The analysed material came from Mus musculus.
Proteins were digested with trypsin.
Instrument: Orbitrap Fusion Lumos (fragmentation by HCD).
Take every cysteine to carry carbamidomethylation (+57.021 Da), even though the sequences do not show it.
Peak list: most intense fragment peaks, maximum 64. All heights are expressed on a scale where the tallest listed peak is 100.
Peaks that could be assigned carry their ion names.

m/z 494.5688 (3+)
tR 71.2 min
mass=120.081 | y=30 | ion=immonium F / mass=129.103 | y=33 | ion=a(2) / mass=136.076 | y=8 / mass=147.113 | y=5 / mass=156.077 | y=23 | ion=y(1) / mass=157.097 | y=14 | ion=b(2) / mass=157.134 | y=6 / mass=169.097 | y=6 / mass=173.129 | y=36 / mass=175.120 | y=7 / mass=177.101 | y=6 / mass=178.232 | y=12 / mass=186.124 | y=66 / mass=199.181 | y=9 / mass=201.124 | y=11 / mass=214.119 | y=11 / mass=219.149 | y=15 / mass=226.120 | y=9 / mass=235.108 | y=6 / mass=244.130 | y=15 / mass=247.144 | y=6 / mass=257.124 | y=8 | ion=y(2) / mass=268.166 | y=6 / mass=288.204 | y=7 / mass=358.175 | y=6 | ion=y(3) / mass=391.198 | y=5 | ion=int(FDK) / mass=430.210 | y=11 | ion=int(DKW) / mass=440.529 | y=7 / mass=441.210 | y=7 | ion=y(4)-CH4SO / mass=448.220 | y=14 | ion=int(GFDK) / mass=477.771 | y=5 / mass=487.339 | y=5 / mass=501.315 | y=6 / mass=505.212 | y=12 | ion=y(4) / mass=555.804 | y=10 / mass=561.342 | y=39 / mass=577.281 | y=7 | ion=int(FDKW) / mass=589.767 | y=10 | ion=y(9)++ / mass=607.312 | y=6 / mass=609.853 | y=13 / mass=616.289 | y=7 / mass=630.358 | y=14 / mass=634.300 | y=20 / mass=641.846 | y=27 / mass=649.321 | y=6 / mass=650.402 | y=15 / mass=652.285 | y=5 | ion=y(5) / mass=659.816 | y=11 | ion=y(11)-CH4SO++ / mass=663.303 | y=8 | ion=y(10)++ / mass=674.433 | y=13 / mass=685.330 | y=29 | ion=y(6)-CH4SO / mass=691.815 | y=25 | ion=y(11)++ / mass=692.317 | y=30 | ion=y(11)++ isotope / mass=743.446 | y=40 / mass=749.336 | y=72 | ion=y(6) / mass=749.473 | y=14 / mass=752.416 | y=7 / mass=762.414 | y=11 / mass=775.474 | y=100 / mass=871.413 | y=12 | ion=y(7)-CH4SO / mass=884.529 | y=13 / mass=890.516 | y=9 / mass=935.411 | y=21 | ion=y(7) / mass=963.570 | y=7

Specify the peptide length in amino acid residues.
A total of 12 residues.

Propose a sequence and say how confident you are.
VGFDKWPFM(+15.99)TTH
Confidence: 99%

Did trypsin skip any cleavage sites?
Yes: after K5 (1 in all).

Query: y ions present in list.
y1, y2, y3, y4, y5, y6, y7, y9, y10 and y11.

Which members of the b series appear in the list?
b2.